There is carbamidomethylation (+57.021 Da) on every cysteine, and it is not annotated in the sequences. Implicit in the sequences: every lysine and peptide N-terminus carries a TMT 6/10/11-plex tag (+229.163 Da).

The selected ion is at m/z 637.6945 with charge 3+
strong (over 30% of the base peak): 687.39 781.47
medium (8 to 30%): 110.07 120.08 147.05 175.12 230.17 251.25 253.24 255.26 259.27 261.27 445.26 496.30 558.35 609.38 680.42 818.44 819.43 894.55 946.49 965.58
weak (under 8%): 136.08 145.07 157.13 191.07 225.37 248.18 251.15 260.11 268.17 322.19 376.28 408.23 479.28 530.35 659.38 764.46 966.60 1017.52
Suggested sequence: NTIEMQAITALAHLR [secure]
Modified residues: only the fixed ones
Formula: C80[13C]4H144N23[15N]O24S
Calculated monoisotopic mass: 1910.0611 Da
Mass error: +0.3 ppm
Backbone bonds with an ion: 11 of 14
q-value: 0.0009
From protein: GTP-binding protein 4 (Gtpbp4, Q99ME9)
Organism: Mus musculus
Peak identities:
y1: 175.12
y4: 496.30
y5: 609.38
y6: 680.42
y7: 781.47
y8: 894.55
y9: 965.58
b2: 445.26
b3: 558.35
b4: 687.39
b5: 818.44
b6: 946.49
b7: 1017.52
y3-17: 408.23
y4-17: 479.28
a3: 530.35
int. HL: 251.15
int. MQ: 260.11
int. LAH: 322.19
Imm-H: 110.07
whole tag: 230.17

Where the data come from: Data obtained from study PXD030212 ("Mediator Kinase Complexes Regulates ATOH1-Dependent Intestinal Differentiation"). Species: Mus musculus. The study asks how the Mediator kinases CDK8 and CDK19 control intestinal secretory cell differentiation. Mouse small intestinal organoids lacking both kinases were compared with wild-type organoids by phospho-proteomics, and Mediator and SWI/SNF interactors were identified by immunoprecipitation (MED1, MED12, ARID1A, IgG controls). The one deposited run is a TMT-multiplexed mix of conditions. Experimental condition: material: small intestinal organoids. Digestion was done with trypsin. Acquisition was done on Orbitrap Exploris 480.